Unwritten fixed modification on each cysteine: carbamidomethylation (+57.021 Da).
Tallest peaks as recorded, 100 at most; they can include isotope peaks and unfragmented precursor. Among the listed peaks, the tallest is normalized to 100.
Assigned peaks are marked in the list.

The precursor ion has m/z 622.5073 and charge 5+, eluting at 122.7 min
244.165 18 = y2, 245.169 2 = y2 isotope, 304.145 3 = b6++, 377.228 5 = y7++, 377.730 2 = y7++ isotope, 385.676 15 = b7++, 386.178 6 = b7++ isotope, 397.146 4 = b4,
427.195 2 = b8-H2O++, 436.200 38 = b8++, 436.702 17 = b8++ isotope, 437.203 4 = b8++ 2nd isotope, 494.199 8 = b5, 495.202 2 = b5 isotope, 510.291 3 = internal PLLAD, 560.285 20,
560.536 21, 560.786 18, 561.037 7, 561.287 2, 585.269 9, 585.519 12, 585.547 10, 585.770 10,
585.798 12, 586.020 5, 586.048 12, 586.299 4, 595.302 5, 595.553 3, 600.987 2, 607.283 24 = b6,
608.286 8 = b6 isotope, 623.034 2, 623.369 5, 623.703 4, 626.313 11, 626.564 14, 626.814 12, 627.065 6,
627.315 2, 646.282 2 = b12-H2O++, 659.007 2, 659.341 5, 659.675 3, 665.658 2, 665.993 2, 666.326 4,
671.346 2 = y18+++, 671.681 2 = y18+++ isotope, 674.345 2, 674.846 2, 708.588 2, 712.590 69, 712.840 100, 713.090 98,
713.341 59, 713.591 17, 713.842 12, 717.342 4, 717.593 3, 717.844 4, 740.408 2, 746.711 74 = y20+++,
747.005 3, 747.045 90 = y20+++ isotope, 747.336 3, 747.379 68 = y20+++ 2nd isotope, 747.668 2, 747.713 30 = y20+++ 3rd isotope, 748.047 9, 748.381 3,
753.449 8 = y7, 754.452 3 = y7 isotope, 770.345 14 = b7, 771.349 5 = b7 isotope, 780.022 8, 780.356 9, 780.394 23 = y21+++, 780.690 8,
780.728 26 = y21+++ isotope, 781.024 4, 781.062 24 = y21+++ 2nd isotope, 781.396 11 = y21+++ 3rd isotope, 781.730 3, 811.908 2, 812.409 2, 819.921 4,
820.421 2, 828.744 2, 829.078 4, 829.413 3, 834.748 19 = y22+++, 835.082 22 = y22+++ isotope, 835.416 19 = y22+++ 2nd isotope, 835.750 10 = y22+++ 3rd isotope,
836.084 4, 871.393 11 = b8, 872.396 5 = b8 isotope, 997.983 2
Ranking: {"HGSDPLYTPEPDTCHELLGHVPLLADPK": 0.90}
Modifications: only the fixed ones
Calculated monoisotopic mass: 3107.5022 Da
Error: -0.7 ppm
Explained intensity: 48%
Bonds covered: 8 of 27
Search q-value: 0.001
Species: Mus musculus
Order not shown by the fragments: H1-D4, P9-E10, P11-V21, P22-D26, P27-K28

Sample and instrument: The biological material was derived from Mus musculus. Experimental condition: material: hippocampal synaptosomes; treatment: DSSO cross-linking. Protein digestion was performed with trypsin. The instrument in this experiment was LTQ Orbitrap; ions were fragmented by CID.